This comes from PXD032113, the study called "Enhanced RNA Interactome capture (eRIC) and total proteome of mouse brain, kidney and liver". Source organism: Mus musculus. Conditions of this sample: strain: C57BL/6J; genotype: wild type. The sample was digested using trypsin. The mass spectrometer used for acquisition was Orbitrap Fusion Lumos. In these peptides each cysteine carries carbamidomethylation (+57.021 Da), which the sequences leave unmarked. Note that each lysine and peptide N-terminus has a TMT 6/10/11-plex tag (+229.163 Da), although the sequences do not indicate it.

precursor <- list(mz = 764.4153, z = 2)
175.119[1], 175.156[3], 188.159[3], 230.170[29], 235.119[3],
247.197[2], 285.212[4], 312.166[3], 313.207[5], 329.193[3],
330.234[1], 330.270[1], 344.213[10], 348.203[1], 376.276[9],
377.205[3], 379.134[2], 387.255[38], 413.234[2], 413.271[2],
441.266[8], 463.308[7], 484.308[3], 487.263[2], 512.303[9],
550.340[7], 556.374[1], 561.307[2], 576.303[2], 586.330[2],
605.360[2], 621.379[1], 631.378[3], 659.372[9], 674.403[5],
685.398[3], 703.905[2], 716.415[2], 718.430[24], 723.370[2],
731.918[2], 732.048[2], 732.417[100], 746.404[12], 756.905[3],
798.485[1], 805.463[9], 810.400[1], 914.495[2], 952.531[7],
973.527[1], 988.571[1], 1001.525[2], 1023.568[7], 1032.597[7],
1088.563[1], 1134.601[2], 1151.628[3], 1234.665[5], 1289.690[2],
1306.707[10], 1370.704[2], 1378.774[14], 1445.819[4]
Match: M[+15.9949]QAFSPASSK, probability 0.99
Modifications: oxidation on M1; Molecular formula: C61[13C]8H112N14[15N]2O20S; Calculated monoisotopic mass: 1526.8169 Da; Precursor mass error: -0.5 ppm; Backbone bonds with an ion: 9 of 9; Order not fixed by the main ion series: none
Labelled peaks:
- 230.170: tag ion
- 376.276: y1+
- 377.205: b1+
- 441.266: b2-CH4SO+
- 463.308: y2+
- 512.303: b3-CH4SO+
- 550.340: y3+
- 576.303: b3+
- 621.379: y4+
- 659.372: b4-CH4SO+
- 718.430: y5+
- 723.370: b4+
- 732.417: prec-CH4SO++
- 746.404: b5-CH4SO+
- 805.463: y6+
- 810.400: b5+
- 914.495: b7-CH4SO+
- 952.531: y7+
- 1001.525: b8-CH4SO+
- 1023.568: y8+
- 1088.563: b9-CH4SO+
- 1134.601: y9-NH3+
- 1151.628: y9+